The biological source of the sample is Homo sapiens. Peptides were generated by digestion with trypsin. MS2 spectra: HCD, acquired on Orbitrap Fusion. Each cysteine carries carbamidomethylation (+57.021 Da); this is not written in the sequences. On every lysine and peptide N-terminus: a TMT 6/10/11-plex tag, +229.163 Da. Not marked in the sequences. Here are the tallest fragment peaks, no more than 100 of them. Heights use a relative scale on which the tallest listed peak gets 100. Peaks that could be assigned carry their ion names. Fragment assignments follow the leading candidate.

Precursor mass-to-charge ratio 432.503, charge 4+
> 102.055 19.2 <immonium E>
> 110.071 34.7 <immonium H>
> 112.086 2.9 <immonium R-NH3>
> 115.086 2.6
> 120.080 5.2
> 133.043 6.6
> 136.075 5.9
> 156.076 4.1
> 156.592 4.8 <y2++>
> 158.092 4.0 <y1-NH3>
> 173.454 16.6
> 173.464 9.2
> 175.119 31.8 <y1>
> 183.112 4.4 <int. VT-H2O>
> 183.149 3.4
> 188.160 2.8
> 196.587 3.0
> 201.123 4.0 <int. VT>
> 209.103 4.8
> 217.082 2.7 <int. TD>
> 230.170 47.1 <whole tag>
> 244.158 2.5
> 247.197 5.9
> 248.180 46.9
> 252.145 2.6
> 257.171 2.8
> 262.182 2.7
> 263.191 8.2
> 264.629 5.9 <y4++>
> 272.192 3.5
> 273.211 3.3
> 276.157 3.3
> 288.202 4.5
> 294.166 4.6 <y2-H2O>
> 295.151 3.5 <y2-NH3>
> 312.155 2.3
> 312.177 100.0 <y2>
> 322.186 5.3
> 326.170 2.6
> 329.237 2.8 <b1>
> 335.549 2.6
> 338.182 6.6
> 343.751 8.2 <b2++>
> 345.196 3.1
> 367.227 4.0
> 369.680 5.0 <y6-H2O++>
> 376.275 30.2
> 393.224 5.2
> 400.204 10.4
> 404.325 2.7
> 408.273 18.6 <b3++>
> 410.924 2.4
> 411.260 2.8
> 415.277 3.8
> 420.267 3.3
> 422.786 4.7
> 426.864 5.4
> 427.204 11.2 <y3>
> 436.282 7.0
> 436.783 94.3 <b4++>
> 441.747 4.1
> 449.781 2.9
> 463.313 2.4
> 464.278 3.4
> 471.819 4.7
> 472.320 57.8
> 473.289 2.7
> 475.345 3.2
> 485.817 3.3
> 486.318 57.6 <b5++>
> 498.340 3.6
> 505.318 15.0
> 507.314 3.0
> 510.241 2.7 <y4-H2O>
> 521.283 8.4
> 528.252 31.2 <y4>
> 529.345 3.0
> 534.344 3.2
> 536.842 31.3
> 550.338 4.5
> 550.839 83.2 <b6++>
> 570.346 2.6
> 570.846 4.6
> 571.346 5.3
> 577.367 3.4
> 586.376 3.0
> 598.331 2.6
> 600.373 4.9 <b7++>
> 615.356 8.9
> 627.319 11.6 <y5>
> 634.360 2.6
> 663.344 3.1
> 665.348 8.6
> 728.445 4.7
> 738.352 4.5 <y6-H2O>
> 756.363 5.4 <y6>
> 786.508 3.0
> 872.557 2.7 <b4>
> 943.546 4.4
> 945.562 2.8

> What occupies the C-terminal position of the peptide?
Arginine, written R.

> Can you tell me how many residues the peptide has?
Its length is 11 residues.

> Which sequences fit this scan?
VKEGVEVTDHR
Certainty: 99%

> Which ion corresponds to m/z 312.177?
m/z 312.177 represents y2, namely the last 2 residues (HR), charge 1+.